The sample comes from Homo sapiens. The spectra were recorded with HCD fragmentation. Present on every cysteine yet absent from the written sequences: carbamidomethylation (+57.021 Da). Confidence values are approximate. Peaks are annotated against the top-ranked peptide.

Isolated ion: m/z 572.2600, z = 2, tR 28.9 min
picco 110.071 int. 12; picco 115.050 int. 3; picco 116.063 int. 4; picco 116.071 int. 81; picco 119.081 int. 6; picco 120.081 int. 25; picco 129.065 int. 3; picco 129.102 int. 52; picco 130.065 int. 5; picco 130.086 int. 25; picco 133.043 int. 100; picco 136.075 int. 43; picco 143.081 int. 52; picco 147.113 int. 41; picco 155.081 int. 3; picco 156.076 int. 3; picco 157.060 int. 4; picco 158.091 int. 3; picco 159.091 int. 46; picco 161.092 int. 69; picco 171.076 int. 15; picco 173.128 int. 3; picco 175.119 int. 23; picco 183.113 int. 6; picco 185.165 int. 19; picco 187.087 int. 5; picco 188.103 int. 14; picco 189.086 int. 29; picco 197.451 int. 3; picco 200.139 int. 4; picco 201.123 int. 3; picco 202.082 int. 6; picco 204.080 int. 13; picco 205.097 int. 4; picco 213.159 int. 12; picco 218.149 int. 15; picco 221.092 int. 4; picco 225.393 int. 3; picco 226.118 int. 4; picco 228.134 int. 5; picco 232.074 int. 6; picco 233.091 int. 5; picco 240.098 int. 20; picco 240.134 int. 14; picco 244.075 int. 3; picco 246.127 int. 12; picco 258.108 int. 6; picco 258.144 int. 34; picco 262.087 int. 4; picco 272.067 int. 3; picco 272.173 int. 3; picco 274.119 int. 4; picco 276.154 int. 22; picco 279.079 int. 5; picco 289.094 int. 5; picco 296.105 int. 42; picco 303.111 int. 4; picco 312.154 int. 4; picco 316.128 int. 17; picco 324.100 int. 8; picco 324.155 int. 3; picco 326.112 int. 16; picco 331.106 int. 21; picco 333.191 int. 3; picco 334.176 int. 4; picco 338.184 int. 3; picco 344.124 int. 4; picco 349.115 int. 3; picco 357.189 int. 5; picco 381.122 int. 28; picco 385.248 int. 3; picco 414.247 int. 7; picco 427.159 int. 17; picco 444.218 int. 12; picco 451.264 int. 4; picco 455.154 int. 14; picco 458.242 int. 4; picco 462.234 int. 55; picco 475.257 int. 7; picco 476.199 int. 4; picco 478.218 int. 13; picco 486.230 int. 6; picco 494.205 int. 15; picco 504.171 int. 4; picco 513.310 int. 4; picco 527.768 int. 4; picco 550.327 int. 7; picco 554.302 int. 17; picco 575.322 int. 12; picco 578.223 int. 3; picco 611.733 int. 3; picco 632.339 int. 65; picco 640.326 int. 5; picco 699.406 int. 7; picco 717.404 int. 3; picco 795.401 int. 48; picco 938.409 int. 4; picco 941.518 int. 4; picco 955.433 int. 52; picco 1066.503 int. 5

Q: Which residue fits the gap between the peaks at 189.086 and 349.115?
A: Measured gap 160.029 versus residue mass 160.031: a match to cysteine (C) with carbamidomethylation.

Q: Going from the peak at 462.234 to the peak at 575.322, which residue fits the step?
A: The observed gap, 113.088, agrees with the residue mass of leucine or isoleucine (L/I), 113.084.

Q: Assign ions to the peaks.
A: 147.113: y1; 276.154: y2; 462.234: y3; 575.322: y4; 632.339: y5; 795.401: y6; 955.433: y7; 478.218: y7++; 189.086: b2; 349.115: b3; 129.102: y1-H2O; 130.086: y1-NH3; 258.144: y2-H2O; 444.218: y3-H2O; 938.409: y7-NH3; 171.076: b2-H2O; 331.106: b3-H2O; 161.092: a2; 221.092: int YG; 244.075: int TC-H2O; 262.087: int TC; 296.105: int CY-CO; 316.128: int WE; 324.100: int CY; 334.176: int YGL; 357.189: int GLW; 381.122: int CYG; 486.230: int GLWE; 494.205: int CYGL; 133.043: imm C(cam); 136.075: imm Y; 159.091: imm W

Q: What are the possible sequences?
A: {"STCYGLWEK": "99%"}

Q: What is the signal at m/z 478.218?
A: The m/z 478.218 peak is y7++, meaning the last 7 residues (CYGLWEK), charge 2+.

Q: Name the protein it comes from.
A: Bone morphogenetic protein receptor type-2 (BMPR2, Q13873), residues 64 to 72.

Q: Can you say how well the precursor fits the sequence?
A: By calculation the m/z is 572.2606, which means an error of -1.0 ppm.